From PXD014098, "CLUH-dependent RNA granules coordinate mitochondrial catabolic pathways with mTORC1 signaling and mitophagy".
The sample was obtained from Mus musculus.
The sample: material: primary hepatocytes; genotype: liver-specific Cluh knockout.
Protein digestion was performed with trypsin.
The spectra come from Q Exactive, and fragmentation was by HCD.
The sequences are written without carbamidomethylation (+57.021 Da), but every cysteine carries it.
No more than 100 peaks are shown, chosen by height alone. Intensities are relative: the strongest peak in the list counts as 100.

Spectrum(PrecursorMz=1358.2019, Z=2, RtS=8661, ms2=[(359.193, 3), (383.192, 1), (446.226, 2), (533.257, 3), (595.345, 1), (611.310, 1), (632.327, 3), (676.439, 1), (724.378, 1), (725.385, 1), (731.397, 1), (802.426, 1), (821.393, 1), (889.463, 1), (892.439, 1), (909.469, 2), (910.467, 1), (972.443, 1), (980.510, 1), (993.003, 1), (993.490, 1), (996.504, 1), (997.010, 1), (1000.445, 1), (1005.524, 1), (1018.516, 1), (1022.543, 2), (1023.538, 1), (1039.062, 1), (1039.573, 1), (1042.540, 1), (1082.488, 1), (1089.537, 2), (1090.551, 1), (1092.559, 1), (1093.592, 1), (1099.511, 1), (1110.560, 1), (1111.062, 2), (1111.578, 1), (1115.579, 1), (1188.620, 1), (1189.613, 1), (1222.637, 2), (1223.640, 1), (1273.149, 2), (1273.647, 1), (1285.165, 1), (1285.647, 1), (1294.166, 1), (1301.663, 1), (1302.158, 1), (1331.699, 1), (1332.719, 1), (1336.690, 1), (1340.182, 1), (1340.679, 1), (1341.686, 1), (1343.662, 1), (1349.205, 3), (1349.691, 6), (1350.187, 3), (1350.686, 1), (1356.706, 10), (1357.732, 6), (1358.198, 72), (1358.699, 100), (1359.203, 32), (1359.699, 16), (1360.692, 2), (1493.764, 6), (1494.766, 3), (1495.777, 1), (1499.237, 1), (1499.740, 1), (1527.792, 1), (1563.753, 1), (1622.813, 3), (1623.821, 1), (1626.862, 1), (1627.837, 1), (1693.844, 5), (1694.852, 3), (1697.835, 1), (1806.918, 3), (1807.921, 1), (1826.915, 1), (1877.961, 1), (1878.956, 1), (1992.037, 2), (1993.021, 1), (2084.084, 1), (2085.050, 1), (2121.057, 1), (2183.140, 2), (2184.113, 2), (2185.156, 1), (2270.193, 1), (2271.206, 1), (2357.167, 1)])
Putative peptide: IGPVEVENALAEHPAVAESAVVSSPDK
Est. probability: 0.98
Matched intensity: 89%
Taxon: Mus musculus
Order not fixed by the main ion series: P3-E5, H13-A15, P25-D26
Fragment ions:
359.193: y3
446.226: y4
533.257: y5
632.327: y6
731.397: y7
802.426: y8
889.463: y9
1018.516: y10
1089.537: y11
1188.620: y12
1493.764: y15
1622.813: y16
1693.844: y17
1806.918: y18
1877.961: y19
1992.037: y20
996.504: y20++
2121.057: y21
1110.560: y22++
1273.149: y25++
1301.663: y26++
595.345: b6
724.378: b7
909.469: b9
1022.543: b10
1093.592: b11
1222.637: b12
1527.792: b15
1626.862: b16
1826.915: b18
993.003: b20++
2084.084: b21
1042.540: b21++
2183.140: b22
2270.193: b23
2357.167: b24
1285.165: b26++
821.393: b8-NH3
892.439: b9-NH3
1005.524: b10-NH3
1349.205: precursor-H2O++
1349.691: precursor-NH3++
1358.198: precursor++
383.192: int(GPVE)
725.385: b7 isotope
910.467: b9 isotope
997.010: y20++ isotope
1023.538: b10 isotope
1111.062: y22++ isotope
1223.640: b12 isotope
1273.647: y25++ isotope
1302.158: y26++ isotope
1350.187: precursor-NH3++ isotope
1350.686: precursor-NH3++ 2nd isotope
1358.699: precursor++ isotope
1359.203: precursor++ 2nd isotope
1359.699: precursor++ 3rd isotope
1494.766: y15 isotope
1495.777: y15 2nd isotope
1623.821: y16 isotope
1694.852: y17 isotope
1807.921: y18 isotope
1878.956: y19 isotope
2271.206: b23 isotope